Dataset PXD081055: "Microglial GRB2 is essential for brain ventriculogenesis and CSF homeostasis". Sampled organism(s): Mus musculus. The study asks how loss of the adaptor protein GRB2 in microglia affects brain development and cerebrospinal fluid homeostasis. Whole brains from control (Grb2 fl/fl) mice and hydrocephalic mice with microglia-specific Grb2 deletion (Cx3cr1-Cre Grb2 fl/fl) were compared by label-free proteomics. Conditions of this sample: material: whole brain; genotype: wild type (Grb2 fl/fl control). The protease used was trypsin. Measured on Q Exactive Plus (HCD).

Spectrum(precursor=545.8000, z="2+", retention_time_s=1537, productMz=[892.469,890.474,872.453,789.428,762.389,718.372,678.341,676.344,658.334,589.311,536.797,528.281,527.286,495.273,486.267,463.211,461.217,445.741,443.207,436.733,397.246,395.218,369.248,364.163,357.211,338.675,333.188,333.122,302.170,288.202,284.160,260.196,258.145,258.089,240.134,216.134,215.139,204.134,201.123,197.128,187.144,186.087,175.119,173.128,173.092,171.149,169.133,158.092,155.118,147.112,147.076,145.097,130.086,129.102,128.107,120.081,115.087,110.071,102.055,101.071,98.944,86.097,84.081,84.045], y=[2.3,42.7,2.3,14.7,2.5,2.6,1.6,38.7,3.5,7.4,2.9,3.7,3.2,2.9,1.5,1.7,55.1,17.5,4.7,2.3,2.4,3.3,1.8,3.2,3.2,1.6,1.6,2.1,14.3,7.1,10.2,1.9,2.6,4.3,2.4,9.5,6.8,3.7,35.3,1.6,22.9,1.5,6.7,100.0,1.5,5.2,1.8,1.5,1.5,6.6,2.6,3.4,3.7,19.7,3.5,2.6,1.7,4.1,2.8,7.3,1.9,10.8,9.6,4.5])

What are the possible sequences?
{"TVTISKPC(cam)GK": "confident, 99%"}

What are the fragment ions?
* 147.112 = y1
* 204.134 = y2
* 364.163 = y3
* 461.217 = y4
* 589.311 = y5
* 676.344 = y6
* 338.675 = y6++
* 789.428 = y7
* 395.218 = y7++
* 890.474 = y8
* 445.741 = y8++
* 495.273 = y9++
* 201.123 = b2
* 302.170 = b3
* 129.102 = y1-H2O
* 130.086 = y1-NH3
* 443.207 = y4-H2O
* 658.334 = y6-H2O
* 436.733 = y8-H2O++
* 486.267 = y9-H2O++
* 284.160 = b3-H2O
* 397.246 = b4-H2O
* 173.128 = a2
* 536.797 = prec-H2O++
* 187.144 = int(TI-CO)
* 197.128 = int(TI-H2O)
* 215.139 = int(TI)
* 216.134 = int(SK)
* 258.089 = int(PC(cam))
* 84.081 = immonium K-NH3
* 86.097 = immonium L/I

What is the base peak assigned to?
Assignment for m/z 173.128: a2, i.e. the first 2 residues (TV), charge 1+, minus CO.

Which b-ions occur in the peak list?
b2 and b3.

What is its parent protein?
Pleiotrophin (Ptn, P63089), residues 134 to 143.

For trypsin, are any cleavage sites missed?
Zero missed sites.